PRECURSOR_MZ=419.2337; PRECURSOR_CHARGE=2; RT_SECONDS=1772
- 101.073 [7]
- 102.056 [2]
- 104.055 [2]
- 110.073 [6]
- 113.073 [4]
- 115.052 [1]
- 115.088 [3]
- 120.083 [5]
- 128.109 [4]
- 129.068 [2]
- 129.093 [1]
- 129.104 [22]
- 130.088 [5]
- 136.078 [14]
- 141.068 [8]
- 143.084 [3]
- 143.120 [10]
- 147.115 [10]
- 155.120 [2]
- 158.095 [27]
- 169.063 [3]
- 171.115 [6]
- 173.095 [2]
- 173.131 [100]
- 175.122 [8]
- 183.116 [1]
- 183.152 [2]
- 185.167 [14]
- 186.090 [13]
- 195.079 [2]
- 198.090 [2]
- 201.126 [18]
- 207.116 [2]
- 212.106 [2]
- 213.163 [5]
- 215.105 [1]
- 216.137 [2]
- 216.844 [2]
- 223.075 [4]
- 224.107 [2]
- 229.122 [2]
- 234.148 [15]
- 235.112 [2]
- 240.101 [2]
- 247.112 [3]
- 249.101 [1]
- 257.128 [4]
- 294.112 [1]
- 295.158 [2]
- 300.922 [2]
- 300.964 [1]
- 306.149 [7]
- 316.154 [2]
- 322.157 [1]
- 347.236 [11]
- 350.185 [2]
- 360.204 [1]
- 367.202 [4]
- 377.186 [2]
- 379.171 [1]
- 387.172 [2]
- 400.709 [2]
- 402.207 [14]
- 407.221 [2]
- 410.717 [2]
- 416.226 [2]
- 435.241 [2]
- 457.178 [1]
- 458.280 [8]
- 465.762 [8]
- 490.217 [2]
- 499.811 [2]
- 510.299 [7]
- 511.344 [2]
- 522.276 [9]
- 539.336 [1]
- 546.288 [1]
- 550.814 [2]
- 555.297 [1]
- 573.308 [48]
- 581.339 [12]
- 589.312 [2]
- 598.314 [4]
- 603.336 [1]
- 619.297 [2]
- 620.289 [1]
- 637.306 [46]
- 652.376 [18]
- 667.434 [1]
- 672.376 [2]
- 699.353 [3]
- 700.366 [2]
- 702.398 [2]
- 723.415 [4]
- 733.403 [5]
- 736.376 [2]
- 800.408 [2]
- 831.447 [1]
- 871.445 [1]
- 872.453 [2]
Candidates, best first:
  NAAAYISK, 0.99
PTMs: none | Precursor mass error: +16.3 ppm | Bonds covered: 7 of 7 | Source protein: Metal ABC transporter substrate-binding protein (BTBSAS_40079, A0A1D2LM45) | Location: 180-187 | Residues whose order the peaks leave open: none
Interpreted peaks:
129.104: y1-H2O
130.088: y1-NH3
136.078: immonium Y
147.115: y1
158.095: a2
169.063: b2-NH3
186.090: b2
216.137: y2-H2O
234.148: y2
240.101: b3-NH3
257.128: b3
306.149: int AAY
347.236: y3
377.186: int AAAY
410.717: precursor-NH3++
510.299: y4
581.339: y5
652.376: y6
723.415: y7
Apparently also in the isolation window: TVDSLM(ox)R (2+), giving y1 175.122, b2 201.126, b3 316.154, y2 322.157, y4 522.276, y5 637.306, y6 736.376

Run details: Sample conditions: material: bacterial cells; medium: meat simulation medium; time: exponential growth phase. Proteins were digested with trypsin. Note that the data were acquired on Q Exactive HF-X with HCD fragmentation.